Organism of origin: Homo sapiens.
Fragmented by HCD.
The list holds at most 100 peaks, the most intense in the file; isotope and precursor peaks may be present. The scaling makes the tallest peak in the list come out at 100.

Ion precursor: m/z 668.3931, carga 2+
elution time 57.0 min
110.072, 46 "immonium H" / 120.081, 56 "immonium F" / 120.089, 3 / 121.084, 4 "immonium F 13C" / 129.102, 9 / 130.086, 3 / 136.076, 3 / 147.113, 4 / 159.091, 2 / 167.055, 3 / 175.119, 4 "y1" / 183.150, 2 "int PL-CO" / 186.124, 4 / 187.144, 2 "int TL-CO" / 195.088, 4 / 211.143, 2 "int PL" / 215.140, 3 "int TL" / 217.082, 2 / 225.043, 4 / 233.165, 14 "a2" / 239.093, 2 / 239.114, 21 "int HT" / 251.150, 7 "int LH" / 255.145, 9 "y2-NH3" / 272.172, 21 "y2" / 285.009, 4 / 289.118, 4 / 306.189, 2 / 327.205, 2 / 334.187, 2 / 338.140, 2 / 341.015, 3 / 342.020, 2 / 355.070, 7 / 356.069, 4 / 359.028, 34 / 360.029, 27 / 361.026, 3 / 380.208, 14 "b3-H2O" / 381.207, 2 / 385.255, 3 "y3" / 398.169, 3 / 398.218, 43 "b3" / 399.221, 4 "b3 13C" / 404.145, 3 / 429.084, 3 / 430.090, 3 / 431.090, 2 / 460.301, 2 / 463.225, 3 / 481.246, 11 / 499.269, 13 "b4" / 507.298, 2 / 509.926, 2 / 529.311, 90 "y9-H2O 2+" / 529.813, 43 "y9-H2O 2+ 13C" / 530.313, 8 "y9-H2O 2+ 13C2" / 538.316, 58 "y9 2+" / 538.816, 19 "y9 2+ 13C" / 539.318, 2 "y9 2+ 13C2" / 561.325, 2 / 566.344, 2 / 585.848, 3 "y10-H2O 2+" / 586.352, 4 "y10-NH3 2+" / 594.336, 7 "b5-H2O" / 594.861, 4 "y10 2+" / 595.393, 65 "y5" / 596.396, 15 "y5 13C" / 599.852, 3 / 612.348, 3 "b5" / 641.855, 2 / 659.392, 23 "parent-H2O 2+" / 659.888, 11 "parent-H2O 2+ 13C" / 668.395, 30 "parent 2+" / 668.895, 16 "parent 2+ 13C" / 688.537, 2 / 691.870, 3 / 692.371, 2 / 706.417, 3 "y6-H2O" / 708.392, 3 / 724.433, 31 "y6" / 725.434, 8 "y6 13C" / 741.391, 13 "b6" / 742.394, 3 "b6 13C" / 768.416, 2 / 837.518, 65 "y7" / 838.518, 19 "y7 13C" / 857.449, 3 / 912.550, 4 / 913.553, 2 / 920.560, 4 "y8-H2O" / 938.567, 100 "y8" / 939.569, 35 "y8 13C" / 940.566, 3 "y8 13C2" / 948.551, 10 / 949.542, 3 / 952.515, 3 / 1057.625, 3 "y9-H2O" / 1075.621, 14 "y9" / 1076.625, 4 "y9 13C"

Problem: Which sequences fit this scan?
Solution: FLHTLEPLIPR
Conf.: 99%
Other candidates: none

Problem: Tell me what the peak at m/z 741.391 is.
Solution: Ion b6 is the peak at m/z 741.391: the first 6 residues (FLHTLE), charge 1+.

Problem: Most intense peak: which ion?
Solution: The ion y8 accounts for m/z 938.567: the last 8 residues (TLEPLIPR), charge 1+.